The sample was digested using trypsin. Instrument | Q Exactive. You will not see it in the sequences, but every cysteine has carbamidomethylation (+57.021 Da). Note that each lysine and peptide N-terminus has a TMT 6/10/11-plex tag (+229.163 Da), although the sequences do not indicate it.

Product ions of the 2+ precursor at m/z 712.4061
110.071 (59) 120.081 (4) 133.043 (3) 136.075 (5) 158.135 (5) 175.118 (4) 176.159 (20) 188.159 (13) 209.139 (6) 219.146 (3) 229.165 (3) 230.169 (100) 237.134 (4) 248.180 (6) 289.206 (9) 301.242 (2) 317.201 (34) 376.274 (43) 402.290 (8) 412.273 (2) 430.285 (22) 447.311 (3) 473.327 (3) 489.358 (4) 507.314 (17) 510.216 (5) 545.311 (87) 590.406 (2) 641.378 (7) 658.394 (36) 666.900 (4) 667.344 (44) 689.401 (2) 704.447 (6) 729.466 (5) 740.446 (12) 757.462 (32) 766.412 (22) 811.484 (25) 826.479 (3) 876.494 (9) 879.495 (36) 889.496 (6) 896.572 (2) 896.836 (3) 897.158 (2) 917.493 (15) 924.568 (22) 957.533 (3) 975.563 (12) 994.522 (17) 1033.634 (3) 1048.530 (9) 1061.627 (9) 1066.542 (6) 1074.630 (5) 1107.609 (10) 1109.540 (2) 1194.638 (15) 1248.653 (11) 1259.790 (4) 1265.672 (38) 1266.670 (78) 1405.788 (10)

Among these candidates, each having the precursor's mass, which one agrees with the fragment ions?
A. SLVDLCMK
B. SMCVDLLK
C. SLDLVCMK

Choice C (SLDLVCMK). b and y ions that find a matching peak: 10 for A, 5 for B and 14 for C.

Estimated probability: 99%
Identified fragments:
y1 376.274
y2 507.314
y3 667.344
y4 766.412
y5 879.495
y6 994.522
y7 1107.609
b1 317.201
b2 430.285
b3 545.311
b4 658.394
b5 757.462
b6 917.493
b7 1048.530
b2-H2O 412.273
a1 289.206
a2 402.290
a5 729.466
a6 889.496
imm(C(cam)) 133.043
cleaved tag 230.169